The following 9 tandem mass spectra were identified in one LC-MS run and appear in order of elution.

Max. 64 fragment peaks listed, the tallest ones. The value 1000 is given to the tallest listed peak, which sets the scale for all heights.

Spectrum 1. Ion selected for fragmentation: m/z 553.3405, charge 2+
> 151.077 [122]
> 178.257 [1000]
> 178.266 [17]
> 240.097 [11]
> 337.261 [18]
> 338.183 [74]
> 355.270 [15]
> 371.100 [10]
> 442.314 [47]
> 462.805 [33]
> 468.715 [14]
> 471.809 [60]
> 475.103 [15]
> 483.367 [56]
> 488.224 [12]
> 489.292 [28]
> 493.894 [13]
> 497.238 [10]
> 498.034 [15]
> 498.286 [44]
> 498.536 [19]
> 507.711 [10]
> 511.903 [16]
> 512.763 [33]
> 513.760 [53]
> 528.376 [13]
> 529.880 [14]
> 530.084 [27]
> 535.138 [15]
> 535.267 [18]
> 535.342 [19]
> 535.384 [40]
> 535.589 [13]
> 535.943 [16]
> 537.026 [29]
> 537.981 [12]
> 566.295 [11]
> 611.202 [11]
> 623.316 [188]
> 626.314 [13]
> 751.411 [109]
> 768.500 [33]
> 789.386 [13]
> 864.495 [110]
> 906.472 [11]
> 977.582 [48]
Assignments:
* 338.183 = y2 +RY
* 566.295 = y4 +ID
* 623.316 = y5 +G
* 751.411 = y6 +K
* 864.495 = y7 +L
* 977.582 = y8 +L
* 489.292 = y8++
* 355.270 = b3 +KLL
* 483.367 = b4 +K
* 768.500 = b7 +GID
* 462.805 = b8++ +R
* 337.261 = b3-H2O
Call: KLLKGIDRY (0.99)

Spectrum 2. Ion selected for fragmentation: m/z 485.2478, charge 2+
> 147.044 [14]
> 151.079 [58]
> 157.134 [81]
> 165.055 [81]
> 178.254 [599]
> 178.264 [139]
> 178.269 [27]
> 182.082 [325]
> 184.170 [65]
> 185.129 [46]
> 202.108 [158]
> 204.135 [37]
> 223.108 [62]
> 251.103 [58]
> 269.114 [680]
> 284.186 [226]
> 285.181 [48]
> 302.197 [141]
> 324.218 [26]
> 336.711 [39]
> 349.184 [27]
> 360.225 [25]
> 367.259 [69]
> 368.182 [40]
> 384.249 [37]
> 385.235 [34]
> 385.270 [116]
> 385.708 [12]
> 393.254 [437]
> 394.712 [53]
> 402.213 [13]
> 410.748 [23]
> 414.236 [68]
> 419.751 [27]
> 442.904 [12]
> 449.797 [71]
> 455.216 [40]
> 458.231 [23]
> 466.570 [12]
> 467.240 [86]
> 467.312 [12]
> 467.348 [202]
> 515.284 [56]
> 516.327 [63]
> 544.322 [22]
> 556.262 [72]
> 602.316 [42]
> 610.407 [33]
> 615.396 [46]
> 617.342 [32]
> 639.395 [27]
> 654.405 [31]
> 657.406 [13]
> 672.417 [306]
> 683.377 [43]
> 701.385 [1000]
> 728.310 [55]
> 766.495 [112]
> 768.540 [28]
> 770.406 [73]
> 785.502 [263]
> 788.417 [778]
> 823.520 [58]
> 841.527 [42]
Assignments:
* 182.082 = y1 +Y
* 269.114 = y2 +S
* 368.182 = y3 +V
* 455.216 = y4 +S
* 556.262 = y5 +T
* 728.310 = y7 +GD
* 414.236 = b4
* 515.284 = b5 +T
* 602.316 = b6 +S
* 701.385 = b7 +V
* 788.417 = b8 +S
* 394.712 = b8++
* 251.103 = y2-H2O
* 683.377 = b7-H2O
* 770.406 = b8-H2O
* 385.708 = b8-H2O++
Call: KIGDTSVSY (0.99)

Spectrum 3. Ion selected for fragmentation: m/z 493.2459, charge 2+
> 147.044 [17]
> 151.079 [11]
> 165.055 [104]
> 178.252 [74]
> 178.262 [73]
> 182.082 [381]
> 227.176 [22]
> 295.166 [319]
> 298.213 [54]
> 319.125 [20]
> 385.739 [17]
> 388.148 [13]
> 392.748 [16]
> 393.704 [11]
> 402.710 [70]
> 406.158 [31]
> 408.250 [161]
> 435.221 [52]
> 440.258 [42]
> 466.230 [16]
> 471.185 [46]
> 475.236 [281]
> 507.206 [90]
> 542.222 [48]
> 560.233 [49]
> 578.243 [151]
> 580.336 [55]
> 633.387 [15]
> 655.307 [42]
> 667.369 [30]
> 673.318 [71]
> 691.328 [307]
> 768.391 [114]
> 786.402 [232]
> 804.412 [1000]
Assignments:
* 182.082 = y1 +Y
* 295.166 = y2 +L
* 408.250 = y3 +L
* 580.336 = y5 +TA
* 667.369 = y6 +S
* 319.125 = b4
* 406.158 = b5 +S
* 507.206 = b6 +T
* 578.243 = b7 +A
* 691.328 = b8 +L
* 804.412 = b9 +L
* 388.148 = b5-H2O
* 560.233 = b7-H2O
* 673.318 = b8-H2O
* 786.402 = b9-H2O
* 227.176 = int(LL)
* 298.213 = int(ALL)
Call: SSGSSTALLY (0.99)

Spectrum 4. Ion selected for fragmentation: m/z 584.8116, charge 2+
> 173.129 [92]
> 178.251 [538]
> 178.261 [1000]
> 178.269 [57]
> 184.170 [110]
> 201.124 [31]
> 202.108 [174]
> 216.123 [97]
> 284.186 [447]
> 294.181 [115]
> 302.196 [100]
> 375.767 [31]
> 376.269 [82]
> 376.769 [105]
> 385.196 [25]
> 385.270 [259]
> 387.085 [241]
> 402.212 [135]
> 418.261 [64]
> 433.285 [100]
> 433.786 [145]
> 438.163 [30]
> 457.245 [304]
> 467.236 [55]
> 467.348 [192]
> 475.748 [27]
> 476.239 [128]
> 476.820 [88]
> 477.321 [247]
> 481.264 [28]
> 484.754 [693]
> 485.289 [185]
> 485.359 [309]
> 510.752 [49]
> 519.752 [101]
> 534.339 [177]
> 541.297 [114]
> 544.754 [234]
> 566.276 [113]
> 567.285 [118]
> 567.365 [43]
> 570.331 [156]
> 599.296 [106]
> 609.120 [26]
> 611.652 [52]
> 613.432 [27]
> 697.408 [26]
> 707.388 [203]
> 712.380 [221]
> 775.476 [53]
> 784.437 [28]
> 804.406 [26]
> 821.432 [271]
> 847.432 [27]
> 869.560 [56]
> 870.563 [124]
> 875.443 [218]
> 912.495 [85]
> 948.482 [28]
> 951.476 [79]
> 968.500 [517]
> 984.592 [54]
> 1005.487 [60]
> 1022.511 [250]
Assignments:
* 294.181 = y2 +FK
* 457.245 = y3 +Y
* 570.331 = y4 +I
* 707.388 = y5 +H
* 821.432 = y6 +N
* 968.500 = y7 +F
* 484.754 = y7++
* 541.297 = y8++ +L
* 201.124 = b2 +SL
* 599.296 = b5 +FNH
* 712.380 = b6 +I
* 875.443 = b7 +Y
* 1022.511 = b8 +F
* 804.406 = y6-NH3
* 951.476 = y7-NH3
* 476.239 = y7-NH3++
* 1005.487 = b8-NH3
* 173.129 = a2
Call: SLFNHIYFK (0.99)

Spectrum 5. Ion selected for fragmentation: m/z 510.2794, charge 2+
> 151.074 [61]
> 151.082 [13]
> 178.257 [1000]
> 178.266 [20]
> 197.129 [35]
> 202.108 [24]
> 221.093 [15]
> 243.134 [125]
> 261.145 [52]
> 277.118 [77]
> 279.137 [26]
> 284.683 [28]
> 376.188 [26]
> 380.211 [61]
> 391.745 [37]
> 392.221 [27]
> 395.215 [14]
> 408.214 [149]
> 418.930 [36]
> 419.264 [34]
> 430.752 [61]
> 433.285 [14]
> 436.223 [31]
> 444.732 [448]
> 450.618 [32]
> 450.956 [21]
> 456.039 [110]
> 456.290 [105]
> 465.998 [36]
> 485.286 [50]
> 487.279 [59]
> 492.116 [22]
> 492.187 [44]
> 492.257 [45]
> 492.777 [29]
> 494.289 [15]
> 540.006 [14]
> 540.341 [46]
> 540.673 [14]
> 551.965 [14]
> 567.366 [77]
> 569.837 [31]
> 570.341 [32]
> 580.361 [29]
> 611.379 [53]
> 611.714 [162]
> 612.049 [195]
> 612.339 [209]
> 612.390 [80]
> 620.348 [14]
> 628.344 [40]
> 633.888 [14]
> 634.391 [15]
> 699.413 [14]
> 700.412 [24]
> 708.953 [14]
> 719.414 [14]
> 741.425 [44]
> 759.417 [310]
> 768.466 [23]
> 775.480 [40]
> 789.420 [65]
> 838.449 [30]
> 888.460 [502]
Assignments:
* 261.145 = y2 +EI
* 408.214 = y3 +F
* 759.417 = b6
* 380.211 = b6++
* 888.460 = b7 +E
* 444.732 = b7++
* 243.134 = y2-H2O
* 436.223 = b7-NH3++
* 376.188 = int(VFE)
Call: REVQVFEI (0.90)

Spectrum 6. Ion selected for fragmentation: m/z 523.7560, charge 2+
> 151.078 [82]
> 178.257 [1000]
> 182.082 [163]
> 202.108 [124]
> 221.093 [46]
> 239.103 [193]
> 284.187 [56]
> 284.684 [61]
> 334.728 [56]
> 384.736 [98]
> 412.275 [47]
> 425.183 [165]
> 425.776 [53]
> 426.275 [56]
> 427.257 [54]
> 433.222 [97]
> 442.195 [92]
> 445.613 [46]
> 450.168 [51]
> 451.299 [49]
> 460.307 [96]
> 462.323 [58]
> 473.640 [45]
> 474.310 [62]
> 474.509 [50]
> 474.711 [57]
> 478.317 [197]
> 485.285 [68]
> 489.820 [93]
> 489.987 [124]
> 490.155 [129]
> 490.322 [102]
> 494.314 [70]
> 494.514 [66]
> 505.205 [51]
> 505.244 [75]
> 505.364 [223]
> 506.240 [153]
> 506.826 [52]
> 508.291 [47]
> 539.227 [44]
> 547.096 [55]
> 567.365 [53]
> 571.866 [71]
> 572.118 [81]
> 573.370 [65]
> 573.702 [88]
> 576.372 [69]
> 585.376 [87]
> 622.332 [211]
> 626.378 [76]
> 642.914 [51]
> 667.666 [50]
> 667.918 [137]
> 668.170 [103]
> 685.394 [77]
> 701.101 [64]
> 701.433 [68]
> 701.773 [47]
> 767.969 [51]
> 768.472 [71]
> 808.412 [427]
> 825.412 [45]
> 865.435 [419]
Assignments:
* 182.082 = y1 +Y
* 239.103 = y2 +G
* 425.183 = y3 +W
* 539.227 = y4 +N
* 508.291 = b5
* 622.332 = b6 +N
* 808.412 = b7 +W
* 865.435 = b8 +G
* 433.222 = b8++
* 221.093 = y2-H2O
Call: HIGSLNWGY (0.99)

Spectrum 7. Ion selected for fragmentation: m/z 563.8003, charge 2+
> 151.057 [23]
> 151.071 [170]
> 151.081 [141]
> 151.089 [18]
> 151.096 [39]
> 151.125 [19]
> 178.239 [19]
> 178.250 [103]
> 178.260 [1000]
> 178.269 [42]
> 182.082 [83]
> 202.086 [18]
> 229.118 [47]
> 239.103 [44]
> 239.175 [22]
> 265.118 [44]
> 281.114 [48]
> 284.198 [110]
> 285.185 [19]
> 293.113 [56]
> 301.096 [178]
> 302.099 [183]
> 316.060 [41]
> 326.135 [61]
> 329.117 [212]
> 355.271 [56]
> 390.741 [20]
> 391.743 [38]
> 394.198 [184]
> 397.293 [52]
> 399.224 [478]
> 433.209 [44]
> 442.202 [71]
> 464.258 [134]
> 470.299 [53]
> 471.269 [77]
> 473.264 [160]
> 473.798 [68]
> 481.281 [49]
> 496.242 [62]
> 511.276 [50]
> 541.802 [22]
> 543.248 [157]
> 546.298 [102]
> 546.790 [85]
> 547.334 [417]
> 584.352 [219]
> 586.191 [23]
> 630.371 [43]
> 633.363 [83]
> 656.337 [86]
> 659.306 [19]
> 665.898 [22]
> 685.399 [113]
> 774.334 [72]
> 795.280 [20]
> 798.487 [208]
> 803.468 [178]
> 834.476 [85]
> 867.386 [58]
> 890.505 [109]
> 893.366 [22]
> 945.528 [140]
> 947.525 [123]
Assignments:
* 182.082 = y1 +Y
* 329.117 = y2 +M[Oxidation]
* 442.202 = y3 +L
* 543.248 = y4 +T
* 656.337 = y5 +L
* 471.269 = b4
* 584.352 = b5 +L
* 685.399 = b6 +T
* 798.487 = b7 +L
* 945.528 = b8 +M[Oxidation]
* 473.264 = b8++
* 265.118 = y2-CH4SO
* 390.741 = b7-H2O++
* 464.258 = b8-H2O++
Call: RSNILTLM[Oxidation]Y (0.99)

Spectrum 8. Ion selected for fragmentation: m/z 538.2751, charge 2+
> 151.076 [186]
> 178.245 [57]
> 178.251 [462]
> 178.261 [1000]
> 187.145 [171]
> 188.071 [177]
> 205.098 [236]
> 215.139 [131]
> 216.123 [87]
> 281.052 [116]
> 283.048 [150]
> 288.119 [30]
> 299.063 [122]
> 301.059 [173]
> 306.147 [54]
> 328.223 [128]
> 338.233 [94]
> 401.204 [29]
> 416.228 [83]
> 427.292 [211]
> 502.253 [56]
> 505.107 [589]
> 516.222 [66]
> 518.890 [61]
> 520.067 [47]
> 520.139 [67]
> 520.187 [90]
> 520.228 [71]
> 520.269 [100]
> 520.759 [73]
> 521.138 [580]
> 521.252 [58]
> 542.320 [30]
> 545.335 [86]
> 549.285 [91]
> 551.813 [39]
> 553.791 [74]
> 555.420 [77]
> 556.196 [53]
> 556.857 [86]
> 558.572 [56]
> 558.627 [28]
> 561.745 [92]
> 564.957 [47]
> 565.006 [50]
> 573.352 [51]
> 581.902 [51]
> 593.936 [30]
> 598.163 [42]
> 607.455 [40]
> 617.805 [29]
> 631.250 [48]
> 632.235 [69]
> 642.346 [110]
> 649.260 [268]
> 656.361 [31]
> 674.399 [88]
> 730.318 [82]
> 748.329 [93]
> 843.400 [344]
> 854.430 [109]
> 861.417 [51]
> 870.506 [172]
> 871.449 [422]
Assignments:
* 205.098 = y1 +W
* 306.147 = y2 +T
* 649.260 = y5 +DNN
* 748.329 = y6 +V
* 861.417 = y7 +L
* 215.139 = b2 +TI
* 328.223 = b3 +L
* 427.292 = b4 +V
* 542.320 = b5 +D
* 656.361 = b6 +N
* 871.449 = b8 +NT
* 516.222 = y4-H2O
* 631.250 = y5-H2O
* 632.235 = y5-NH3
* 730.318 = y6-H2O
* 843.400 = y7-H2O
* 854.430 = b8-NH3
* 187.145 = a2
Call: TILVDNNTW (0.99)

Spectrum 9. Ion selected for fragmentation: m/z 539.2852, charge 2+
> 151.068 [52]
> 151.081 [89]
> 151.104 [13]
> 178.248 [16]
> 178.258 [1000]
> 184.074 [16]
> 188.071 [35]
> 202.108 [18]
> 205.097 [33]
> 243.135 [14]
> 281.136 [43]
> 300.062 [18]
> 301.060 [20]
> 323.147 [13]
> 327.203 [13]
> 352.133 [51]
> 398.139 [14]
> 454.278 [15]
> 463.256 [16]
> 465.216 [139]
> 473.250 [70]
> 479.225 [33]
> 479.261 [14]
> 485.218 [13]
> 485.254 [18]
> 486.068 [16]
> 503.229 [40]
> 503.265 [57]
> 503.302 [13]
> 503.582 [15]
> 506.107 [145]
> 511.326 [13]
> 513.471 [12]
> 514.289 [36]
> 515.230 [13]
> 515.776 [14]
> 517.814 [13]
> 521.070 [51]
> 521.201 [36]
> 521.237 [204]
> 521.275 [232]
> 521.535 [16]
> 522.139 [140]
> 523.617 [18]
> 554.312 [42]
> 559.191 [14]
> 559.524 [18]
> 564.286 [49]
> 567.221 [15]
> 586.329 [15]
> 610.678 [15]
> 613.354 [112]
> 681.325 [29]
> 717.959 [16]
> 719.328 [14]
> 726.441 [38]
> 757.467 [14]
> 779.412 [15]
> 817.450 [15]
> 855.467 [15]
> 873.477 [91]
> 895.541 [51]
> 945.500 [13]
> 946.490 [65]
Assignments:
* 205.097 = y1 +W
* 352.133 = y2 +M[Oxidation]
* 465.216 = y3 +L
* 564.286 = y4 +V
* 514.289 = b5
* 613.354 = b6 +V
* 726.441 = b7 +L
* 873.477 = b8 +M[Oxidation]
* 855.467 = b8-H2O
Call: LVATEVLM[Oxidation]W (0.98)

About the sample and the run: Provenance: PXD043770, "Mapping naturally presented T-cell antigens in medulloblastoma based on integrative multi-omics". Material from Homo sapiens was analysed. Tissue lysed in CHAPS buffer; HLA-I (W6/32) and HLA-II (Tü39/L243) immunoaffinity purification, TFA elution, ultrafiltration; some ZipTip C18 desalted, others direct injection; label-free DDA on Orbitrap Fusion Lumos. The sample: material: brain tumor tissue; clinical group: medulloblastoma; extract: HLA class I immunoprecipitation (W6/32). Protease digestion: not performed. Mass spectrometer Orbitrap Fusion Lumos, fragmentation CID.